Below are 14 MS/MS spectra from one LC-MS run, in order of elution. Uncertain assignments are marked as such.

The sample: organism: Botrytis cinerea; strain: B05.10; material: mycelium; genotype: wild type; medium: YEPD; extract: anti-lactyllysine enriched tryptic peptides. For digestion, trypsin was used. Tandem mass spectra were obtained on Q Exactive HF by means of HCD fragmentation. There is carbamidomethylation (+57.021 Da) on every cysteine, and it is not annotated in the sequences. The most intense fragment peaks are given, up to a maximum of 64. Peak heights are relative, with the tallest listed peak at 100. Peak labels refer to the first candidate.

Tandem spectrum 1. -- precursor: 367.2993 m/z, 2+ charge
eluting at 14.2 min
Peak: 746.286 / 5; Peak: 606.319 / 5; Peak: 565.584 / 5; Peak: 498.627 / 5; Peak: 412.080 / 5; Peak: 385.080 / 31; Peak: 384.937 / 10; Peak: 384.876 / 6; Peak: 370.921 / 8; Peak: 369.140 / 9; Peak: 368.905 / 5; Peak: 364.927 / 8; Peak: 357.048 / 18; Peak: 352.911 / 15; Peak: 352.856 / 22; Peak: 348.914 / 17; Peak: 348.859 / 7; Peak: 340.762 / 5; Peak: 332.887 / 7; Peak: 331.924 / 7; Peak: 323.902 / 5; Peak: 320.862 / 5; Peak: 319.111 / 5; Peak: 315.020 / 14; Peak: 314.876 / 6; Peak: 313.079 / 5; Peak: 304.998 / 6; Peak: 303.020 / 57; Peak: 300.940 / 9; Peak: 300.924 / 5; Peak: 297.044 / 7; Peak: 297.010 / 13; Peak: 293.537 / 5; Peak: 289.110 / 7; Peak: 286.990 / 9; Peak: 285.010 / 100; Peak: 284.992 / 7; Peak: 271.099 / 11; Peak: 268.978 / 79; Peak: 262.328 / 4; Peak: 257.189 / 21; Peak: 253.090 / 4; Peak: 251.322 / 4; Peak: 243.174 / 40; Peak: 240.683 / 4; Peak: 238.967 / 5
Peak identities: none made
Shortlist: not identified

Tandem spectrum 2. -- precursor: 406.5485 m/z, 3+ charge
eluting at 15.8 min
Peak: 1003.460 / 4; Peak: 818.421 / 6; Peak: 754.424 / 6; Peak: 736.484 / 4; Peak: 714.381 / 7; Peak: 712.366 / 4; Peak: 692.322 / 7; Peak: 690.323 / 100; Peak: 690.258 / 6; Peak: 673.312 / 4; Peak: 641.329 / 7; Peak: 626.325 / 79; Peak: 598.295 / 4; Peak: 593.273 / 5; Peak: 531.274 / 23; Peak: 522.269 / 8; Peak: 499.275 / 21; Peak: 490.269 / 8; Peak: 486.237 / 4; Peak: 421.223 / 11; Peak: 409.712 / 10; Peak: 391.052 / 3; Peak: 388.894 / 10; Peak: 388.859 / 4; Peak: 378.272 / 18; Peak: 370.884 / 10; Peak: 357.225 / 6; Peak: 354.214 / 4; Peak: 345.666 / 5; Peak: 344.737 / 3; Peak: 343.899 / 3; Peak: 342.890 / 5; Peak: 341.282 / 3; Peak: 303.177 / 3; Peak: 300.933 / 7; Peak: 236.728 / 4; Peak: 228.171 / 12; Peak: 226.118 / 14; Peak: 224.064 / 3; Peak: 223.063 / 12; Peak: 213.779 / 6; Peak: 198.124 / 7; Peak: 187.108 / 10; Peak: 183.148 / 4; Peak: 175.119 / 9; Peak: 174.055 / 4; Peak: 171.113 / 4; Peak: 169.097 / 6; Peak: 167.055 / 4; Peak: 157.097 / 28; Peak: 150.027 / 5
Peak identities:
m/z 690.323: y(6)
m/z 626.325: y(6)-CH4SO
m/z 157.097: b(2)
m/z 531.274: y(10) 2+
m/z 499.275: y(10)-CH4SO 2+
m/z 421.223: y(3)
m/z 409.712: y(7) 2+
m/z 175.119: y(1)
m/z 522.269: b(11) 2+
m/z 754.424: y(7)-CH4SO
m/z 818.421: y(7)
m/z 357.225: y(3)-CH4SO
m/z 345.666: y(6) 2+
m/z 593.273: y(5)
Shortlist:
1) GVGSVKPGDVM[Oxidation]R, fairly high, 90%
Modifications: oxidation on M11 | Precursor mass error: +0.2 ppm | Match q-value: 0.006

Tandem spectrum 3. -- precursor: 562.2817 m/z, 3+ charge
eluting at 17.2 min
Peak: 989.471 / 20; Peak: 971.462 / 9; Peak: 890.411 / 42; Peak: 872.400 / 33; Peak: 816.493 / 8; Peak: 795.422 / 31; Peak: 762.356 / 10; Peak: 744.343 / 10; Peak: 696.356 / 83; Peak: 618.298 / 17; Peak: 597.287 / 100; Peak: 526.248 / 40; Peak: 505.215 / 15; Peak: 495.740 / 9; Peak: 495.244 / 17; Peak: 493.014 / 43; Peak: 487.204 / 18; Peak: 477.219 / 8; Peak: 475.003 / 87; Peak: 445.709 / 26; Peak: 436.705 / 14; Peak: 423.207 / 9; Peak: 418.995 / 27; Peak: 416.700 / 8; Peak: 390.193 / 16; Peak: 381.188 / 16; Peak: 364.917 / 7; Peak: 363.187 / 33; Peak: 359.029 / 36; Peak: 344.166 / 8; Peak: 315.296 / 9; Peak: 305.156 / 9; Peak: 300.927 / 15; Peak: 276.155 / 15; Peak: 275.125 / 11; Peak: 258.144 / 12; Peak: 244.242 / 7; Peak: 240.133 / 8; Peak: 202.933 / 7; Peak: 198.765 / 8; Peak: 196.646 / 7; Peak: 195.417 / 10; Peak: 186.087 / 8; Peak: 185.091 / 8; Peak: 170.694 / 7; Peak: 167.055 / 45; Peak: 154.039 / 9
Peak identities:
m/z 597.287: y(5)
m/z 696.356: y(6)
m/z 890.411: b(8)
m/z 526.248: y(4)
m/z 872.400: b(8)-H2O
m/z 363.187: y(3)
m/z 795.422: y(7)
m/z 445.709: b(8) 2+
m/z 989.471: b(9)
m/z 487.204: b(4)-H2O
m/z 618.298: b(5)
m/z 495.244: b(9) 2+
m/z 276.155: y(2)
m/z 505.215: b(4)
m/z 436.705: b(8)-H2O 2+
m/z 258.144: y(2)-H2O
m/z 275.125: internal HH
m/z 762.356: b(7)
m/z 744.343: b(7)-H2O
m/z 971.462: b(9)-H2O
m/z 344.166: b(6)-H2O 2+
m/z 186.087: internal GQ
m/z 477.219: a(4)
Shortlist:
1) ETHHISGQVVAYSEK, high, 99%
Modifications: none | Precursor mass error: +1.0 ppm | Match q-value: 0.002

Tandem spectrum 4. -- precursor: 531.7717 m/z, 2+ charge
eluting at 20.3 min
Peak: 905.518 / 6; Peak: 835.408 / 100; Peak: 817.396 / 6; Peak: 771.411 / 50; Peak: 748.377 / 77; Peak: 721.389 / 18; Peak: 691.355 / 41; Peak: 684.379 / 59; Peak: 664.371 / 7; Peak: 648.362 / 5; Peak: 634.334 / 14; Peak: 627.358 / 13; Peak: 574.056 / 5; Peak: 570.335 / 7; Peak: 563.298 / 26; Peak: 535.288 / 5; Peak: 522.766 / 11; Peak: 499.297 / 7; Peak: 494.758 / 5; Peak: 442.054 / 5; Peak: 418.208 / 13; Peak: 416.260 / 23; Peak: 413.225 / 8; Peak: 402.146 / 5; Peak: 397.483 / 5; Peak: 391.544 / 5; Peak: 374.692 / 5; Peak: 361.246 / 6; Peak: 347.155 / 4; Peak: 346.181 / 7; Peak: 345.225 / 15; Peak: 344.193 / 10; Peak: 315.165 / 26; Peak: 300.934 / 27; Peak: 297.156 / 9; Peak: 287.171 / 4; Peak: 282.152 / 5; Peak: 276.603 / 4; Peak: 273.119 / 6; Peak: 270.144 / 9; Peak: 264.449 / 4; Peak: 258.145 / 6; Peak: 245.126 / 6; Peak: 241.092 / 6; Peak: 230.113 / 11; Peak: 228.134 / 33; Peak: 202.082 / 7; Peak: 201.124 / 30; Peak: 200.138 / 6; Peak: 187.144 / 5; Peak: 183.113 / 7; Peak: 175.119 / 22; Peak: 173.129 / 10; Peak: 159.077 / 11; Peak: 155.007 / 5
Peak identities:
m/z 835.408: y(9)
m/z 748.377: y(8)
m/z 684.379: y(8)-CH4SO
m/z 771.411: y(9)-CH4SO
m/z 691.355: y(7)
m/z 228.134: b(3)
m/z 201.124: internal LS
m/z 563.298: y(5)
m/z 315.165: b(4)
m/z 416.260: y(4)
m/z 175.119: y(1)
m/z 345.225: y(3)
m/z 634.334: y(6)
m/z 418.208: y(9) 2+
m/z 627.358: y(7)-CH4SO
m/z 522.766: parent-H2O 2+
m/z 173.129: internal LS-CO
m/z 297.156: b(4)-H2O
m/z 570.335: y(6)-CH4SO
m/z 346.181: y(7) 2+
m/z 202.082: internal SGG
m/z 183.113: internal LS-H2O
m/z 499.297: y(5)-CH4SO
m/z 200.138: a(3)
m/z 817.396: y(9)-H2O
m/z 273.119: internal SGGA
m/z 258.145: internal GLS
m/z 374.692: y(8) 2+
m/z 287.171: a(4)
Shortlist:
1) GGLSGGAM[Oxidation]AGIR, high, 99%
Modifications: oxidation on M8 | Precursor mass error: +0.1 ppm | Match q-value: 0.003

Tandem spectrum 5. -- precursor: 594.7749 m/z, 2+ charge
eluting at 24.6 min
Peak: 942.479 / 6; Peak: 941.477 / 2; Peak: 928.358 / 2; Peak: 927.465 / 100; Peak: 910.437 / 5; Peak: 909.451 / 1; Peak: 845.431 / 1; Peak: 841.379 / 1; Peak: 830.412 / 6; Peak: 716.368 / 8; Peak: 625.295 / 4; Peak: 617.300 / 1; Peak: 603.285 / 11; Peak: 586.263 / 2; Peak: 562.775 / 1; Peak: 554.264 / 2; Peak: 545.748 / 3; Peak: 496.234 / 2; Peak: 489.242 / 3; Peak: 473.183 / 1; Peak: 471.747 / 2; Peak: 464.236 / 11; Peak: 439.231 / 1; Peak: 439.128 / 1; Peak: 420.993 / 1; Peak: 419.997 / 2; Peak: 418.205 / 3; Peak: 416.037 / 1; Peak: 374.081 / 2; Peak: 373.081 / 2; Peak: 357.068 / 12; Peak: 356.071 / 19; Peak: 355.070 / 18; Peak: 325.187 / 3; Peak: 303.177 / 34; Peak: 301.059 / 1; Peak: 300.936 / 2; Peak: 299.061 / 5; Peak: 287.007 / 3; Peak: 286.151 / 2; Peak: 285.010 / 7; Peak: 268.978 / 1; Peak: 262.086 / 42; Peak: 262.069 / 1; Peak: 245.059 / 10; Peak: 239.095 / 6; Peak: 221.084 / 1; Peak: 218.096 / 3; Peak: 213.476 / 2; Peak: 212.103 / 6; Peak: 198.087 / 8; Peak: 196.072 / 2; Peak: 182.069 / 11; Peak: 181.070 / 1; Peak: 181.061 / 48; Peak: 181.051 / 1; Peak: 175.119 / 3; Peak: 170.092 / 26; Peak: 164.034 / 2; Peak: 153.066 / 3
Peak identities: none made
Shortlist: unidentified

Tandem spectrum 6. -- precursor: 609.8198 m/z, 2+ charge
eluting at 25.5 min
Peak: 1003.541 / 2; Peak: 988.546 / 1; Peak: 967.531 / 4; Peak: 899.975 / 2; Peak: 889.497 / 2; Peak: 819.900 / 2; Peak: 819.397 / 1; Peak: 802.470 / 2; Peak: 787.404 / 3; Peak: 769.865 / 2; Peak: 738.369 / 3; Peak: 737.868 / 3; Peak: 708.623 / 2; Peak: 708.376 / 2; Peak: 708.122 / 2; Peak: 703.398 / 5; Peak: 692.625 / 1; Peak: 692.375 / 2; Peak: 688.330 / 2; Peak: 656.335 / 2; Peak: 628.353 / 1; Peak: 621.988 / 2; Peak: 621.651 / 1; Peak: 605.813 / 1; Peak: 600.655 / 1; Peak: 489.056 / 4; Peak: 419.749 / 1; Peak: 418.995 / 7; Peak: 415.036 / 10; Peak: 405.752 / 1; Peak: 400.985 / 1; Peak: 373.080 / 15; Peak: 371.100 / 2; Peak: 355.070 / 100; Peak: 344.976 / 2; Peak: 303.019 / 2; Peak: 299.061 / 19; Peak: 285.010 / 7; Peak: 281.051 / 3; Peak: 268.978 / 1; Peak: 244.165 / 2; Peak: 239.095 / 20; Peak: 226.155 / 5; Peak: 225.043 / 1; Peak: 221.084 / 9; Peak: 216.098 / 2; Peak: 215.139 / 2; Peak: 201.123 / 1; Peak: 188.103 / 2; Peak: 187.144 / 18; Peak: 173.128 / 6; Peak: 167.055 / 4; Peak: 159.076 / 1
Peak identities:
m/z 703.398: y(7)
m/z 216.098: b(2)
m/z 1003.541: y(10)
m/z 802.470: y(8)
m/z 889.497: y(9)
m/z 188.103: a(2)
Shortlist:
1) NTNSVGLEVASK, medium, 80%

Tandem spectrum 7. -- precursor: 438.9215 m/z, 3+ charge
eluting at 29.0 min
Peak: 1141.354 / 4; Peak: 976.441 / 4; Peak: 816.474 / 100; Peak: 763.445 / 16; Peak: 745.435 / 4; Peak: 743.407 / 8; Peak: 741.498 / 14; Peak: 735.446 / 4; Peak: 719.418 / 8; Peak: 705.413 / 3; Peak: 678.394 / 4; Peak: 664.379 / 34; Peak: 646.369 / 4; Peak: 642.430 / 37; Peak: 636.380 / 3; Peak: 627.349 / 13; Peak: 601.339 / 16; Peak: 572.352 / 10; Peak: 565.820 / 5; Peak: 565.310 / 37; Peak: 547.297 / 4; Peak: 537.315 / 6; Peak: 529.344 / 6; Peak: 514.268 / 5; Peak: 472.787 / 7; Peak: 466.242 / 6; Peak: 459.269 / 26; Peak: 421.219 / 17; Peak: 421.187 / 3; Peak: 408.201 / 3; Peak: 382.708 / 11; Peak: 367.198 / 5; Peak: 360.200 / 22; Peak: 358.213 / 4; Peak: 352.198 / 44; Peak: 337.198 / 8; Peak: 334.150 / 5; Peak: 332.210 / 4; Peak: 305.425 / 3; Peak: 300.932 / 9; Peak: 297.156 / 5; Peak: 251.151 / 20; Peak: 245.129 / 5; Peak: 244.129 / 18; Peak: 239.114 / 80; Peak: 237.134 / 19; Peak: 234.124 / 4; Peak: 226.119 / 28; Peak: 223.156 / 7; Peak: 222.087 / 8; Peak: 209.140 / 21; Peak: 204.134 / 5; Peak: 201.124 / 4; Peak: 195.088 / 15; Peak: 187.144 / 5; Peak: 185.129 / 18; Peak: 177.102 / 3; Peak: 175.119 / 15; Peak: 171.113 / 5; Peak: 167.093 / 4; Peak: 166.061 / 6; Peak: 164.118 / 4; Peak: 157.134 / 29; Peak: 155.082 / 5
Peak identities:
m/z 816.474: y(7)
m/z 157.134: a(2)
m/z 459.269: y(4)
m/z 360.200: y(3)
m/z 185.129: b(2)
m/z 601.339: y(11) 2+
m/z 175.119: y(1)
m/z 572.352: y(5)
m/z 719.418: y(6)
m/z 743.407: b(7)
m/z 472.787: y(8) 2+
m/z 565.820: y(10) 2+
m/z 358.213: internal PFI
Shortlist:
1) LAADKPFIVGQR, high, 99%
Modifications: none | Precursor mass error: -2.2 ppm | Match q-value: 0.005

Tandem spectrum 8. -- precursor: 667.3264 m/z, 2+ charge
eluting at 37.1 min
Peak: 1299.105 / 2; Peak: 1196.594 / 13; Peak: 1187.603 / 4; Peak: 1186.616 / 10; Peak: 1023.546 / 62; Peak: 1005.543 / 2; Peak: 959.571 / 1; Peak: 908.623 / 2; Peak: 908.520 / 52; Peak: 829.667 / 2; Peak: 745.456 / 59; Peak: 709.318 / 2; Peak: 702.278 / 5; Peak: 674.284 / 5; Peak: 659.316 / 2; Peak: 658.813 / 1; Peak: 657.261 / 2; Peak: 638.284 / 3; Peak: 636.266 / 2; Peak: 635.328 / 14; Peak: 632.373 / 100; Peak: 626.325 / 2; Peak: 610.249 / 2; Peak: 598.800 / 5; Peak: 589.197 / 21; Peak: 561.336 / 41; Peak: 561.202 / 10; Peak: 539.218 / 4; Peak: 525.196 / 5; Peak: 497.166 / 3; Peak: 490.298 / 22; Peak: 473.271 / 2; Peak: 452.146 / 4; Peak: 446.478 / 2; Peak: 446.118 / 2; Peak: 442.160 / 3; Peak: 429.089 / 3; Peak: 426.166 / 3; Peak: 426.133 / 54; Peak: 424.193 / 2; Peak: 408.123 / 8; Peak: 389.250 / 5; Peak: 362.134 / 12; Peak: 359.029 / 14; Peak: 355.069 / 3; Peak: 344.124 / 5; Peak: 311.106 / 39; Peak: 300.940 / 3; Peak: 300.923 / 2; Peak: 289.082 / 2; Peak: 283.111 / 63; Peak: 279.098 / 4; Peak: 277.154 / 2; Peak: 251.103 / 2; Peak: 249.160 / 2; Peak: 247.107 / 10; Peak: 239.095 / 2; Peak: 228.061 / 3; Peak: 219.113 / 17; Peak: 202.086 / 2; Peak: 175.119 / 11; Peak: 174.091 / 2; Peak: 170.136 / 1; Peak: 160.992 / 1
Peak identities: none made
Shortlist: unassigned

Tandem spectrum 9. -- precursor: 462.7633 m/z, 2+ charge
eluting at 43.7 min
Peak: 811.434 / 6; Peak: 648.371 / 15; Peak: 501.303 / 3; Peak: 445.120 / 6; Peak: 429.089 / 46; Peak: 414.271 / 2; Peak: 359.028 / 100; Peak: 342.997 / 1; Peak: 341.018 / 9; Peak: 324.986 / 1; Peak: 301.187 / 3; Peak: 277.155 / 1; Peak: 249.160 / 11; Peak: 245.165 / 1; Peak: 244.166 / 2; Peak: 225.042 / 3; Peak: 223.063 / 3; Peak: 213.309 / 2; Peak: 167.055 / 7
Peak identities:
m/z 648.371: y(6)
m/z 249.160: a(2)
m/z 811.434: y(7)
m/z 501.303: y(5)
m/z 301.187: y(3)
m/z 244.166: y(2)
m/z 414.271: y(4)
m/z 277.155: b(2)
Shortlist:
1) LYFSLGPK, high, 98%
Modifications: none | Precursor mass error: +0.4 ppm | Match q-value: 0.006

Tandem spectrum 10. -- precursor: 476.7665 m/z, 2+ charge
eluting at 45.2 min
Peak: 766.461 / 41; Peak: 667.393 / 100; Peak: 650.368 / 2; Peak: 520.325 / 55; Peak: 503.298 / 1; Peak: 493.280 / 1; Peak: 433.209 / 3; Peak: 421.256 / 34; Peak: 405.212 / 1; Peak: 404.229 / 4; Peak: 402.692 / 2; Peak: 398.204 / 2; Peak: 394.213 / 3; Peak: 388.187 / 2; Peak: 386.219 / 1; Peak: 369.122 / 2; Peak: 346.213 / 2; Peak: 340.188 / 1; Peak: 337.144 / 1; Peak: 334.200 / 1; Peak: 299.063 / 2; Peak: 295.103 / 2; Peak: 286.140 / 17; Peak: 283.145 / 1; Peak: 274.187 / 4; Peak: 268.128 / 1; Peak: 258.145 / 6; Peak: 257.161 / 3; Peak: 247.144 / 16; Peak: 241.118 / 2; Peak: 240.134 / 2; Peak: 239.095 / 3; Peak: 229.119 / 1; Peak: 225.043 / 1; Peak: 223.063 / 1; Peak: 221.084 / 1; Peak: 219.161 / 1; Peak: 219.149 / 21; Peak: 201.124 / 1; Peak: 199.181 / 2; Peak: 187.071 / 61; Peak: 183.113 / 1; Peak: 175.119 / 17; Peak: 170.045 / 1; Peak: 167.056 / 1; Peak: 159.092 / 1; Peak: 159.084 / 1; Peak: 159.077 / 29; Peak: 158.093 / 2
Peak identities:
m/z 667.393: y(5)
m/z 187.071: b(2)
m/z 520.325: y(4)
m/z 766.461: y(6)
m/z 421.256: y(3)
m/z 159.077: a(2)
m/z 219.149: internal VF-CO
m/z 286.140: b(3)
m/z 175.119: y(1)
m/z 247.144: internal VF
m/z 258.145: a(3)
m/z 404.229: y(3)-NH3
m/z 274.187: y(2)
m/z 257.161: y(2)-NH3
m/z 394.213: internal FVF
m/z 433.209: b(4)
m/z 346.213: internal VFV
m/z 158.093: y(1)-NH3
m/z 650.368: y(5)-NH3
m/z 493.280: internal VFVF
m/z 503.298: y(4)-NH3
m/z 405.212: a(4)
m/z 268.128: b(3)-H2O
m/z 201.124: internal EV-CO
m/z 229.119: internal EV
m/z 334.200: y(5) 2+
Shortlist:
1) GEVFVFVR, high, 98%
Modifications: none | Precursor mass error: +0.7 ppm | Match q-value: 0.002

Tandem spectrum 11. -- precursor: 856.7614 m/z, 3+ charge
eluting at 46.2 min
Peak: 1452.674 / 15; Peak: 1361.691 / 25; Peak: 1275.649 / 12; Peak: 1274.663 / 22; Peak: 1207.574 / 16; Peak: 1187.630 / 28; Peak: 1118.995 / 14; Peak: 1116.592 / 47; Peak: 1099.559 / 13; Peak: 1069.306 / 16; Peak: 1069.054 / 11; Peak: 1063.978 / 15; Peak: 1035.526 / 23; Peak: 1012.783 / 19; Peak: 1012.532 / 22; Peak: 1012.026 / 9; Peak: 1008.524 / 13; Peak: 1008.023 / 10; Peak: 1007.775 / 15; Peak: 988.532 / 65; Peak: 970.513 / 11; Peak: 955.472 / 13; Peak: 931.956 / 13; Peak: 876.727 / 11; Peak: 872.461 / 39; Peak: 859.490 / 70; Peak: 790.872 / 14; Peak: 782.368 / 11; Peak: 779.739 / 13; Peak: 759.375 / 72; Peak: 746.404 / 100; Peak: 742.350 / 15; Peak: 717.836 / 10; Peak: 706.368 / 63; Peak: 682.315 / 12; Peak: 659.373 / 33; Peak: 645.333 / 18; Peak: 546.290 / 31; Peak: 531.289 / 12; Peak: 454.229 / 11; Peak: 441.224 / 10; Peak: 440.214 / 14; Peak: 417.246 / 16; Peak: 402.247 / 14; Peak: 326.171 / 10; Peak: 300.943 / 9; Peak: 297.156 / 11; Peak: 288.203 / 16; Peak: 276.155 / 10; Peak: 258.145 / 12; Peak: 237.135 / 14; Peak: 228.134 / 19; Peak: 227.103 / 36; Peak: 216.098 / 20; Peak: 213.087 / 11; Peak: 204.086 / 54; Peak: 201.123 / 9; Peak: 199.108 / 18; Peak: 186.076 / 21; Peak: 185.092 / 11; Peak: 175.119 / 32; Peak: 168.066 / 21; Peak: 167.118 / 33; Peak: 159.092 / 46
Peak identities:
m/z 746.404: y(6)
m/z 859.490: y(7)
m/z 988.532: y(8)
m/z 706.368: b(7)
m/z 1116.592: y(9)
m/z 659.373: y(5)
m/z 175.119: y(1)
m/z 546.290: y(4)
m/z 1187.630: y(10)
m/z 1361.691: y(12)
m/z 1274.663: y(11)
m/z 288.203: y(2)
m/z 1207.574: b(12)
m/z 417.246: y(3)
m/z 1452.674: b(15)
m/z 237.135: b(2)
m/z 790.872: b(16) 2+
m/z 931.956: y(17) 2+
m/z 1099.559: y(9)-NH3
m/z 682.315: b(14)-H2O 2+
m/z 185.092: internal PS
m/z 454.229: internal PAPST
m/z 970.513: y(8)-H2O
m/z 441.224: b(4)
m/z 717.836: b(15)-H2O 2+
m/z 201.123: internal LS
Shortlist:
1) VHFGPPAPSTSESSAQELSLEELR, high, 99%
Modifications: none | Precursor mass error: +4.7 ppm | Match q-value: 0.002

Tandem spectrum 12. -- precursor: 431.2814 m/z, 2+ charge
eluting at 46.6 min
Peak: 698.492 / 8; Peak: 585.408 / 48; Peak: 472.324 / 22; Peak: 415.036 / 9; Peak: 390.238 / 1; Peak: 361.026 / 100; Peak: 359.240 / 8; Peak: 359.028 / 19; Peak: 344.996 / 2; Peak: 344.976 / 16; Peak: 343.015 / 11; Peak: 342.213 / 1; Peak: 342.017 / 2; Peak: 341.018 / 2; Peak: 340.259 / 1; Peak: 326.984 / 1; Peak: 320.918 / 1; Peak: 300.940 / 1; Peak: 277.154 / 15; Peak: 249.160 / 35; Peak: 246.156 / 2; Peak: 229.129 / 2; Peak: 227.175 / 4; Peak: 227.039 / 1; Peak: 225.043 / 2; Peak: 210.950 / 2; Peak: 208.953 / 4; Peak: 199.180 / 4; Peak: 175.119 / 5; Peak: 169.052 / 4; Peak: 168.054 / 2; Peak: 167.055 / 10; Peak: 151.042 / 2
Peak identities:
m/z 585.408: y(5)
m/z 249.160: a(2)
m/z 472.324: y(4)
m/z 277.154: b(2)
m/z 359.240: y(3)
m/z 698.492: y(6)
m/z 175.119: y(1)
m/z 199.180: internal LI-CO
m/z 227.175: internal LI
m/z 246.156: y(2)
m/z 229.129: y(2)-NH3
m/z 340.259: internal LIL
m/z 342.213: y(3)-NH3
m/z 390.238: b(3)
Shortlist:
1) YLILLAR, very low, 30%
2) YILLLAR, very low, 30%
3) YLLLLAR, very low, 30%
Leucine and isoleucine cannot be told apart here.

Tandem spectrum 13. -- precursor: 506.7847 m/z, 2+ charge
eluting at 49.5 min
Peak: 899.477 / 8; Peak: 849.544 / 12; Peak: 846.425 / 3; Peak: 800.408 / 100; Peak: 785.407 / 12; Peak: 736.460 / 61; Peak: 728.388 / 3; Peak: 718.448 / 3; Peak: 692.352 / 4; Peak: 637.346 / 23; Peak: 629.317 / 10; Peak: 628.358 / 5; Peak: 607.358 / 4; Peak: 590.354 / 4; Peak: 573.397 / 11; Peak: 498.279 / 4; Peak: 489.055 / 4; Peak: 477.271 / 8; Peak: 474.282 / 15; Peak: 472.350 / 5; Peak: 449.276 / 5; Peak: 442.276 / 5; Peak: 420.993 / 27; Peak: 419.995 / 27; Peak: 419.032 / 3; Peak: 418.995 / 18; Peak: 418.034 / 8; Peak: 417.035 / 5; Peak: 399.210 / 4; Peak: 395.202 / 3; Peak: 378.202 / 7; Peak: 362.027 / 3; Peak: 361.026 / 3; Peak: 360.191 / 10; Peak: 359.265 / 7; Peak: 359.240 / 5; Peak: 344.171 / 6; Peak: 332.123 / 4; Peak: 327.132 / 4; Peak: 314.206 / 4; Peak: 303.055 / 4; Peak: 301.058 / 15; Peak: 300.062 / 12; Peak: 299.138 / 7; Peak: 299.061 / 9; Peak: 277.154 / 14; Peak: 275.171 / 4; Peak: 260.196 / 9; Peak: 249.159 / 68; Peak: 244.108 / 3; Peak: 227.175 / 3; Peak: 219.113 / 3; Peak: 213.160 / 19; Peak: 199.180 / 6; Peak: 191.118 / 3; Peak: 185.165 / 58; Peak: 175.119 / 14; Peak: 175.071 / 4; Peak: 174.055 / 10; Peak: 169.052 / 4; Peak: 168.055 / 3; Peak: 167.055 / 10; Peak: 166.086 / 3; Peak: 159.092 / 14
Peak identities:
m/z 800.408: y(5)
m/z 185.165: a(2)
m/z 637.346: y(4)
m/z 213.160: b(2)
m/z 474.282: y(3)
m/z 159.092: imm(W)
m/z 175.119: y(1)
m/z 899.477: y(6)
m/z 344.171: y(2)-NH3
Shortlist:
1) LVYYLWR, fairly high, 85%
Modifications: none | Precursor mass error: +0.7 ppm | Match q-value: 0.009
Probable second peptide in the scan: YLYTLVLK, 2+, precursor 506.81. Ions: y(2) 260.196, b(2) 277.154, y(3) 359.265, y(4) 472.350, y(5) 573.397, y(6) 736.460, y(7) 849.544

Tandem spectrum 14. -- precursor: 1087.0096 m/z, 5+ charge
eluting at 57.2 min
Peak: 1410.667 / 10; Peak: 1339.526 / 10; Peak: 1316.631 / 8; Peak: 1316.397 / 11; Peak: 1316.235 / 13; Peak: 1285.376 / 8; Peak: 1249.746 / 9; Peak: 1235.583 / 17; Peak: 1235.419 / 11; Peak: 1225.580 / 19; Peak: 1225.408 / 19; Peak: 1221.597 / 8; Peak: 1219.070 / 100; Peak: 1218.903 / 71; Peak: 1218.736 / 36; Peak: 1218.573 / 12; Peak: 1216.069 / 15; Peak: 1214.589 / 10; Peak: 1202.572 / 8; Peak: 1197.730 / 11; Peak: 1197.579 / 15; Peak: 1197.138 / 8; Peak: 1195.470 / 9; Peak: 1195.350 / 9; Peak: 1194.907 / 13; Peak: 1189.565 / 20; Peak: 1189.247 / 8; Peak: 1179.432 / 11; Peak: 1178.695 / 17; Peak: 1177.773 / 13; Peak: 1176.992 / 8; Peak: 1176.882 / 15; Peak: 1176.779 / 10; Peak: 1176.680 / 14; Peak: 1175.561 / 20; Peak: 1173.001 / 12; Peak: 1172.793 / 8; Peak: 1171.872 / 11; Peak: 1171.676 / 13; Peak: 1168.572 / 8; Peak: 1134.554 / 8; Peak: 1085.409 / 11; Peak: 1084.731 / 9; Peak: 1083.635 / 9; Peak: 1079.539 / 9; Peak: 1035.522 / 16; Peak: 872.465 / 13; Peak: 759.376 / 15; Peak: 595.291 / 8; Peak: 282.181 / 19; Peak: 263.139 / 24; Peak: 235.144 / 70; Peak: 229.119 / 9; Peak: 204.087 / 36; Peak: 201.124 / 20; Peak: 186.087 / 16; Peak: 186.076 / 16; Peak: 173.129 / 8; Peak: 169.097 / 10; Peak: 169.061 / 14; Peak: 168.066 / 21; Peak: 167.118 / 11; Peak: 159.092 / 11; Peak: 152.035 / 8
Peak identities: none made
Shortlist: unassigned